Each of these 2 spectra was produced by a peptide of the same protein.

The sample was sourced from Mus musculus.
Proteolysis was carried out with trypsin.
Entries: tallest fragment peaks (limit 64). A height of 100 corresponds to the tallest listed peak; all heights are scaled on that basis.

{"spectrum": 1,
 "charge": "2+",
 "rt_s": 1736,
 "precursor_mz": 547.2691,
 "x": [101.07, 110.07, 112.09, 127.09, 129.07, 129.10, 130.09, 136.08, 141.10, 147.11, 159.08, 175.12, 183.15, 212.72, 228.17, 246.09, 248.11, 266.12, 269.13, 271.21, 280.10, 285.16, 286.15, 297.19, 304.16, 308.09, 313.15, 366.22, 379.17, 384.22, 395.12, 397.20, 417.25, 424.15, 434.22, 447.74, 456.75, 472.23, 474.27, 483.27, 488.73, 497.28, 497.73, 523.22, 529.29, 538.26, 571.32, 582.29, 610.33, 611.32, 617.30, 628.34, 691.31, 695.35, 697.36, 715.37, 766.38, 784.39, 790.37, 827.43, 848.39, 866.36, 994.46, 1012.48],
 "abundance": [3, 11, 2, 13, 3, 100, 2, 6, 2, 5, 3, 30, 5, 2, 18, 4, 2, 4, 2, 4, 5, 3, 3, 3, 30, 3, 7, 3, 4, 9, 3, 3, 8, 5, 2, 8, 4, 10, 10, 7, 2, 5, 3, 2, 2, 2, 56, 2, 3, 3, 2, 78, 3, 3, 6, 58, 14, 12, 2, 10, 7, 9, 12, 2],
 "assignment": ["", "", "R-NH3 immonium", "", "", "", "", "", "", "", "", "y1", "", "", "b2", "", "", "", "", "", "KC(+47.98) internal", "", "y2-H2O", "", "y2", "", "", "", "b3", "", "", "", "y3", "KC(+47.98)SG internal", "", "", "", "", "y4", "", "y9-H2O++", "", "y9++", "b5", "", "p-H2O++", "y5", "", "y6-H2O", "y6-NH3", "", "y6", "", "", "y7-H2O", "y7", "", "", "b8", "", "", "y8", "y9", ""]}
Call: VKC(+47.98)SGPGLER
Confidence: highly likely, 90%

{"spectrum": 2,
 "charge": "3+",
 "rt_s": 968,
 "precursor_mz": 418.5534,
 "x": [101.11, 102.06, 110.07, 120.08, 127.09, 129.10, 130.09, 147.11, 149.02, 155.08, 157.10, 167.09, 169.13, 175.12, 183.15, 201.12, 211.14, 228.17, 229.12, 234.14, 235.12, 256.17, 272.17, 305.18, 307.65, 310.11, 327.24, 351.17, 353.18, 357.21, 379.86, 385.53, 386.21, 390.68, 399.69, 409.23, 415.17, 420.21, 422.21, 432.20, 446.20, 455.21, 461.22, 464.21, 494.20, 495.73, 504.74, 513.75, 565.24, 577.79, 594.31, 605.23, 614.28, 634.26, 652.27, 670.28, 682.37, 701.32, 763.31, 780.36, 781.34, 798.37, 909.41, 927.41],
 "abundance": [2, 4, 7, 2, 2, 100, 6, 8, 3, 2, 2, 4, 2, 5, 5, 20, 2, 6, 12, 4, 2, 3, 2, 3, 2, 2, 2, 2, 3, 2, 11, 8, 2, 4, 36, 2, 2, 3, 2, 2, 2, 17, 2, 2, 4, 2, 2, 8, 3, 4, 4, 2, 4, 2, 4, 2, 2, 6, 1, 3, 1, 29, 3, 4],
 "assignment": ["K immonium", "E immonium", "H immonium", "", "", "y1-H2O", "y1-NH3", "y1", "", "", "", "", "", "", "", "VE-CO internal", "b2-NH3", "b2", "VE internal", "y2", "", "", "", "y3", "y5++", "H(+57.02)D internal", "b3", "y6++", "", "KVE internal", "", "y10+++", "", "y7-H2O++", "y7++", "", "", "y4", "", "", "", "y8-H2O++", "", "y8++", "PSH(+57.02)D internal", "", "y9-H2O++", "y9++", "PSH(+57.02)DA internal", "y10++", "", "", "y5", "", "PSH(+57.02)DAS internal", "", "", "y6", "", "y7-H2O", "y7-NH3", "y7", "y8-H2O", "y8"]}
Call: VKVEPSH(+57.02)DASK
Confidence: highly likely, 85%
Not ruled out: other (less likely, 15%)

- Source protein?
  Filamin-A (Flna, Q8BTM8).